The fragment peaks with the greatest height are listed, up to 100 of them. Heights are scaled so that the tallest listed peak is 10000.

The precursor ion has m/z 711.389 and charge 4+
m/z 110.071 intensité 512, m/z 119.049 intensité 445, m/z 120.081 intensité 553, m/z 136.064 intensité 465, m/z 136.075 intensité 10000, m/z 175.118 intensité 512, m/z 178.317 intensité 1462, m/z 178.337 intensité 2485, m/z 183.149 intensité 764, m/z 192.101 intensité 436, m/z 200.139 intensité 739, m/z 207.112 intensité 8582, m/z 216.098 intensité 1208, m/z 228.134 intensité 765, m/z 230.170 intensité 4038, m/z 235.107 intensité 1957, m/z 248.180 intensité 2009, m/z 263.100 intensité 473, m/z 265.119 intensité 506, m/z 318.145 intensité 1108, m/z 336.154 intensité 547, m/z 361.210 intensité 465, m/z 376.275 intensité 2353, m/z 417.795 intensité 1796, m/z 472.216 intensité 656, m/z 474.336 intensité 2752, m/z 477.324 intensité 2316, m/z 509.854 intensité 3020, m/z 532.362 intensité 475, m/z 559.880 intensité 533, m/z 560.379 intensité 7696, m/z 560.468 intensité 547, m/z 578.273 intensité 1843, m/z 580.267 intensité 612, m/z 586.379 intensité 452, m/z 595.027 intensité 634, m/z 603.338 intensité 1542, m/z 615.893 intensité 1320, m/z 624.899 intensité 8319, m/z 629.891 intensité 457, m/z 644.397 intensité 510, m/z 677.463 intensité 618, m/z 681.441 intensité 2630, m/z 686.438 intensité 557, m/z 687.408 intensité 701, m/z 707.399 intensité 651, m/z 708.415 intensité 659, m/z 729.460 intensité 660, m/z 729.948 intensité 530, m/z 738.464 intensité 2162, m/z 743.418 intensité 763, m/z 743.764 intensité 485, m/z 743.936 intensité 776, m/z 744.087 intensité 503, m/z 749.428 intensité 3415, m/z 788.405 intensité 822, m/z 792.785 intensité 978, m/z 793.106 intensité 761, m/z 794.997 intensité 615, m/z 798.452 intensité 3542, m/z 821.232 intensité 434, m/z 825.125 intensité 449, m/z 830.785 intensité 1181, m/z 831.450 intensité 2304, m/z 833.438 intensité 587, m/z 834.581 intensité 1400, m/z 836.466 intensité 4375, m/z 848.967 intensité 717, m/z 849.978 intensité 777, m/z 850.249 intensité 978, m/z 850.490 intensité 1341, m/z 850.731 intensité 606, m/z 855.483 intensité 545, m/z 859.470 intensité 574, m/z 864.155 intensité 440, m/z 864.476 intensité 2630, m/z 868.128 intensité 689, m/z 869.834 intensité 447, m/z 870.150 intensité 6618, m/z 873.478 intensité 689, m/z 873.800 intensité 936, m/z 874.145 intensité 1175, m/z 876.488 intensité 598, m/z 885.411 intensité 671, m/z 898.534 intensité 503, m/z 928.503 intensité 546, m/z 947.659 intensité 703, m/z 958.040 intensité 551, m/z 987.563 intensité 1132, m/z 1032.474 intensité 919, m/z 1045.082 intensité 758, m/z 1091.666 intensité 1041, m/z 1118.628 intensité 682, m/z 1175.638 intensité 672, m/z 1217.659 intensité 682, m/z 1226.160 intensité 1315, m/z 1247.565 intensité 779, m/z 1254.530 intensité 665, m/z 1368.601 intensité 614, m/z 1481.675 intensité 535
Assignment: AYTNFDAERDALNIETAIK[TMT6plex]TK[TMT6plex]
Probability correct: 0.99
Formula: C120[13C]8H206N30[15N]2O40
Calculated mass: 2841.5278 Da
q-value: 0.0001
Precursor neutral mass: 2841.527 Da
Stretches of unproven order: A1-Y2, D6-A7, R9-A11
Labelled peaks: 136.075 [imm Y], 207.112 [a2], 624.899 [y7 2+], 560.379 [y6 2+], 870.150 [y19 3+], 836.466 [y18 3+], 230.170 [tag ion], 798.452 [y17 3+], 749.428 [y16 3+], 509.854 [y5 2+], 474.336 [y4 2+], 681.441 [y8 2+], 376.275 [y1], 477.324 [y2], 738.464 [y9 2+], 235.107 [b2], 417.795 [y3 2+], 834.581 [y3], 615.893 [y7-H2O 2+], 216.098 [int(TN)], 318.145 [b3-H2O], 228.134 [int(LN)], 200.139 [int(LN-CO)], 947.659 [y4], 687.408 [y14 3+], 1254.530 [b11], 729.460 [y9-H2O 2+], 472.216 [int(DAER)], 794.997 [y10 2+], 120.081 [imm F], 336.154 [b3], 1481.675 [b13], 729.948 [y9-NH3 2+], 644.397 [y13 3+], 265.119 [int(YT)], 263.100 [int(FD)]

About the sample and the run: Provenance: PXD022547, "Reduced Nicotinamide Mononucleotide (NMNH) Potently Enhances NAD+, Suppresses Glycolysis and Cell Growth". The sample is from Homo sapiens. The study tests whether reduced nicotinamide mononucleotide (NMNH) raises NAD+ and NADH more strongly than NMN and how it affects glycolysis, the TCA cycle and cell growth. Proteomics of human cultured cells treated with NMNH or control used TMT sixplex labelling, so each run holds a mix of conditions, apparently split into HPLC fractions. The sample: material: cultured cells. Digestion enzyme: trypsin. Instrument: Orbitrap Fusion Lumos; fragmentation: HCD.